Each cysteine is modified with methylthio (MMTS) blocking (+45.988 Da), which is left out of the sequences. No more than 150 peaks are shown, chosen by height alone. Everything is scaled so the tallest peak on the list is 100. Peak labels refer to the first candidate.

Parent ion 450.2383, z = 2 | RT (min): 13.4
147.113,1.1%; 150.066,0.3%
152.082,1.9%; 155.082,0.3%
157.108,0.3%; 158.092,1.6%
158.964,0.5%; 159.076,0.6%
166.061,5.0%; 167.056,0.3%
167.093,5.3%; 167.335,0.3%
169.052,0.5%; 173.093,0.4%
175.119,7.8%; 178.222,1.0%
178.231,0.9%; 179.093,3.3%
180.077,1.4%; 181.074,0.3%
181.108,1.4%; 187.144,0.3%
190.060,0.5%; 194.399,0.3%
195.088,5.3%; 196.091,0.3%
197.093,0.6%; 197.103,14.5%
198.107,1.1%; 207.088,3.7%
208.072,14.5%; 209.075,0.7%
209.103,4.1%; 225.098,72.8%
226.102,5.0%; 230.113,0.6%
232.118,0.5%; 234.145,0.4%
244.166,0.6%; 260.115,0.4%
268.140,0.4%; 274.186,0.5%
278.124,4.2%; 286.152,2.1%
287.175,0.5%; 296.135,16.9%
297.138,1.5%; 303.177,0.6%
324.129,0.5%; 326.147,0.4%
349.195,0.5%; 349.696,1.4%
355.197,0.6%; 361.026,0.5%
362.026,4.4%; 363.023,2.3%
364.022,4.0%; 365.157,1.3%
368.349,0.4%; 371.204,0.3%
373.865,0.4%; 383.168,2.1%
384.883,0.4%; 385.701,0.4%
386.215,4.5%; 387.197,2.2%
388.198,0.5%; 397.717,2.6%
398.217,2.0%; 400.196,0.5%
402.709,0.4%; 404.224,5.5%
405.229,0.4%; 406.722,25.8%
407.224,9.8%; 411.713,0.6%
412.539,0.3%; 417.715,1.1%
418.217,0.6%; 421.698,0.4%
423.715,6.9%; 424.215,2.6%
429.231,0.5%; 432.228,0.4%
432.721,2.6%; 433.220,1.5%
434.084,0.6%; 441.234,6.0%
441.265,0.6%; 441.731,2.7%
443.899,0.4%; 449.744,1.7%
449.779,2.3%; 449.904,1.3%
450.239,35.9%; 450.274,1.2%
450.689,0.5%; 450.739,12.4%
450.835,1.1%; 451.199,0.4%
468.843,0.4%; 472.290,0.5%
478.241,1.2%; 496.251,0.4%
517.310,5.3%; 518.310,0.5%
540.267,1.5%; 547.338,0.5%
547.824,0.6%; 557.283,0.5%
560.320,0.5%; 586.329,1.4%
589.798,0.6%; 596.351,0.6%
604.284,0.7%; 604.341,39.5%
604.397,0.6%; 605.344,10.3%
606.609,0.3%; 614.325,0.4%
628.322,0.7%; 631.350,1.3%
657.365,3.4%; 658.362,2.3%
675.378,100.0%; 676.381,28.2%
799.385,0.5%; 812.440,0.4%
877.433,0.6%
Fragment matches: 675.38 y6, 225.10 b2, 604.34 y5, 450.24 parent^2, 676.38 y6 13C, 406.72 y7^2, 296.14 b3, 197.10 a2, 450.74 parent^2 13C, 605.34 y5 13C, 407.22 y7^2 13C, 175.12 y1, 441.23 parent-H2O^2, 404.22 y3, 517.31 y4, 226.10 b2 13C, 386.22 y3-H2O, 278.12 b3-H2O, 209.10 int(HA), 207.09 b2-H2O, 657.37 y6-H2O, 397.72 y7-H2O^2, 658.36 y6-H2O 13C, 387.20 y3-NH3, 383.17 b4, 286.15 y2-NH3, 398.22 y7-H2O^2 13C, 158.09 y1-NH3, 297.14 b3 13C, 181.11 int(HA-CO), 586.33 y5-H2O, 365.16 b4-H2O, 478.24 b5-H2O, 198.11 a2 13C, 303.18 y2, 159.08 int(AS), 230.11 int(TQ), 518.31 y4 13C, 388.20 y3-NH3 13C, 812.44 y7, 405.23 y3 13C, 268.14 a3, 496.25 b5, 157.11 y1-H2O
Ranked matches:
- SHASLTQR - high, 99%
Precursor mass error: -0.0 ppm
Backbone bonds with an ion: 7 of 7
From protein: Histone-lysine N-methyltransferase, H3 lysine-36 specific (Nsd1, O88491)
Position in protein: 2308-2315
Organism: Mus musculus
Precursor neutral mass: 898.462 Da
Order taken from the database: none

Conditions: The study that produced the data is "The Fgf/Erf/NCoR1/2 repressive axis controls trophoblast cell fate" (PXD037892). The sample analysed here came from Mus musculus. The study asks how Fgf/Erk signalling inhibition in mouse trophoblast stem cells turns the repressor Erf into a partner of the NCoR1/2 co-repressor complex to drive differentiation. Flag-tagged Erf or Tbl1x was pulled down from nuclear extracts of PD0325901-treated cells and interactors were identified by mass spectrometry. These two runs are Tbl1x-3xFlag pull-downs after PD treatment. Anti-FLAG M2 co-immunoprecipitation from nuclear extracts of Tbl1x-3xFlag trophoblast stem cells; on-bead trypsin/LysC digestion; nano RSLC coupled to Orbitrap Fusion Lumos or Q Exactive HF. The sample: strain: TSGFP trophoblast stem cell line; material: trophoblast stem cells; genotype: Tbl1x-3xFlag overexpression; treatment: PD0325901; dose: 3 µM; extract: anti-FLAG co-immunoprecipitation of nuclear extract, on-bead digest; method: Orbitrap Fusion Lumos. Protein cleavage by trypsin. Which fragmentation method? HCD.